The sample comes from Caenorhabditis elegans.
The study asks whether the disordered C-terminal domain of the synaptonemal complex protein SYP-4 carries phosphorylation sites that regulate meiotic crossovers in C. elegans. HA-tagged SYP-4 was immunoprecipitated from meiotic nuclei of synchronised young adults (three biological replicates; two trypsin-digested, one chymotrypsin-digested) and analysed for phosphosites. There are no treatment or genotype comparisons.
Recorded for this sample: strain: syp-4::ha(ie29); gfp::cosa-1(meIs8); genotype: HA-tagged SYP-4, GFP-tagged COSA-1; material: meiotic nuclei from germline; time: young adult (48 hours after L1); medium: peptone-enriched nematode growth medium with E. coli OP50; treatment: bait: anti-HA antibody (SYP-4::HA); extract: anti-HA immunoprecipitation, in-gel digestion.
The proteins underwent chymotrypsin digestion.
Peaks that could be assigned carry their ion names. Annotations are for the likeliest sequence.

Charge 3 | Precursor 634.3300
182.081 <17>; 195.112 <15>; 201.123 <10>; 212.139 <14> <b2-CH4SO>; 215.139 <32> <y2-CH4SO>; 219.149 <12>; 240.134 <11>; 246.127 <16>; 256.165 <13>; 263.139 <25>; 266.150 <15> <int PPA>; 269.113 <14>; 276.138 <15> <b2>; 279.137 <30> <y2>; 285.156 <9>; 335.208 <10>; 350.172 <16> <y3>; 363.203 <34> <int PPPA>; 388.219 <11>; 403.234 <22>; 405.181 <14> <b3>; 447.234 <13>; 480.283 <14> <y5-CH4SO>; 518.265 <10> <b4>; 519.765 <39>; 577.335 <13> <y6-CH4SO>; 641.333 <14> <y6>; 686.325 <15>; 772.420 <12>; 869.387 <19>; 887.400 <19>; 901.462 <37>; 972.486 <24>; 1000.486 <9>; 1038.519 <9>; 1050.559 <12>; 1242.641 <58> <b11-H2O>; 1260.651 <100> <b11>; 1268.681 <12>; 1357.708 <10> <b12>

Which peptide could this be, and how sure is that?
M[Oxidation]KELVEKGEVTPPPAM[Oxidation]L
Reliability: high
Could also be: none

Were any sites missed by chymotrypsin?
1; cleavage was missed after L4.

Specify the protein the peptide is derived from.
Palmitoyl-CoA hydrolase (C17C3.1, Q9BIA9), residues 188 to 204.

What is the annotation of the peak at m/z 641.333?
The identity of the m/z 641.333 peak is y6: the last 6 residues (PPPAML), charge 1+.